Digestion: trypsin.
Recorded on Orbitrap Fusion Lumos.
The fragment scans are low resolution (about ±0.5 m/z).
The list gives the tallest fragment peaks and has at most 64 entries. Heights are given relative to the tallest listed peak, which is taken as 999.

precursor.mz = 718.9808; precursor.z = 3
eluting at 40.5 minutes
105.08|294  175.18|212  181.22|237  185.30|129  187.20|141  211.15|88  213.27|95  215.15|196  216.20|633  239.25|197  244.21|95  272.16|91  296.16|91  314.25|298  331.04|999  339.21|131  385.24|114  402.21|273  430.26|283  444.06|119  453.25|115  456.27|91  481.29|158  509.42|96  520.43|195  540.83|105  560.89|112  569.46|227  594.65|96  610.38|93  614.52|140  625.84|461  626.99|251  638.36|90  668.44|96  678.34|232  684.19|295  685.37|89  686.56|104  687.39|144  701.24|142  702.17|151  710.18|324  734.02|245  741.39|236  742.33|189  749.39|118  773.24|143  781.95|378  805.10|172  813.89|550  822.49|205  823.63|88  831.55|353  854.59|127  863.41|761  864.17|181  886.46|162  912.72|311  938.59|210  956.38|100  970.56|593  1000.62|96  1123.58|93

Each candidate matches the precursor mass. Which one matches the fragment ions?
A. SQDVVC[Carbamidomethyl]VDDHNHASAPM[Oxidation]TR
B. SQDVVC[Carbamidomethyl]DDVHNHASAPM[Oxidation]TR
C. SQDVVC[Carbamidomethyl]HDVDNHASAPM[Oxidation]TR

A (SQDVVC[Carbamidomethyl]VDDHNHASAPM[Oxidation]TR). The b and y ion matches total 20 for A, 18 for B and 17 for C.

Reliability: 0.99
Peak labels:
b3	331.04
y15++	863.41
b2	216.20
y17++	970.56
y14++	813.89
y16++	912.72
b4	430.26
a4	402.21
y13++	734.02
y6	678.34
y10++ or b10-H2O++	569.46
y1	175.18
y4	520.43
y8	886.46
y15-H2O++	854.59
y7	749.39
y9	1000.62
y5++	296.16